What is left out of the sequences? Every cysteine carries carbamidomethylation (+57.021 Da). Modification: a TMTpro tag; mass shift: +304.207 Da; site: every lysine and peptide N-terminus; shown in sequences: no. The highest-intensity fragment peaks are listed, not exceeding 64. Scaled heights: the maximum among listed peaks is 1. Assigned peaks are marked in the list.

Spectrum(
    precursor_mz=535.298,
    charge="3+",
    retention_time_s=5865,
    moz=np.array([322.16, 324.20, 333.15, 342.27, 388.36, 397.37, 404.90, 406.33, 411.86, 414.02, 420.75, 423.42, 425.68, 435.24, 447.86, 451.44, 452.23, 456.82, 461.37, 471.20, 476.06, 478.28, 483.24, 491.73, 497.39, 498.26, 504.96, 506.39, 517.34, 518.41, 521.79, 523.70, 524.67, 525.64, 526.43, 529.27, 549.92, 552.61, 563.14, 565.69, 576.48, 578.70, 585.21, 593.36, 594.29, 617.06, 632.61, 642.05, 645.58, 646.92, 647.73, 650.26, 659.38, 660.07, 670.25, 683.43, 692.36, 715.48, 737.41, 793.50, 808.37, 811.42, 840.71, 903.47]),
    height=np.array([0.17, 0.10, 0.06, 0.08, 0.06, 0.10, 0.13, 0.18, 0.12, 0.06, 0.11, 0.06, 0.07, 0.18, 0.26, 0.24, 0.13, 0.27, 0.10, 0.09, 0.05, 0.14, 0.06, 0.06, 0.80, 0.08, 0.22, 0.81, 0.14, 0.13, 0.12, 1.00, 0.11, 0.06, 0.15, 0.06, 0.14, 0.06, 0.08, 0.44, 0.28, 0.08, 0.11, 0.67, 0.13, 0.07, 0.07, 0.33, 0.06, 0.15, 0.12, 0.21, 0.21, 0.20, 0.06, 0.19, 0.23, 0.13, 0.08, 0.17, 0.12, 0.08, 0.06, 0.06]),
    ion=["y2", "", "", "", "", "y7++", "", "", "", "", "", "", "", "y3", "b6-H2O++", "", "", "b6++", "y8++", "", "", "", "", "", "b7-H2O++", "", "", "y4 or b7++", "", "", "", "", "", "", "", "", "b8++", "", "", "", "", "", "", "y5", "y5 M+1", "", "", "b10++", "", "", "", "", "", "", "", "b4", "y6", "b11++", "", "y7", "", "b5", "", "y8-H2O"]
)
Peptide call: GSSFQTVSALFR
Estimated confidence: 0.99
Calculated monoisotopic mass: 1602.8690 Da
Backbone bonds with an ion: 8 of 11
Observed mass: 1602.872 Da
Order taken from the database: G1-F4

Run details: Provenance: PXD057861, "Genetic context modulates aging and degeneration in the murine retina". Material from Mus musculus was analysed. Sample conditions: material: retina; mixed conditions: nine mouse strains at 4, 12 and 18 months, both sexes, plus pooled carrier channel. The digest was prepared with trypsin. Instrument: Orbitrap Eclipse, CID. Fragment m/z values are accurate only to about 0.5.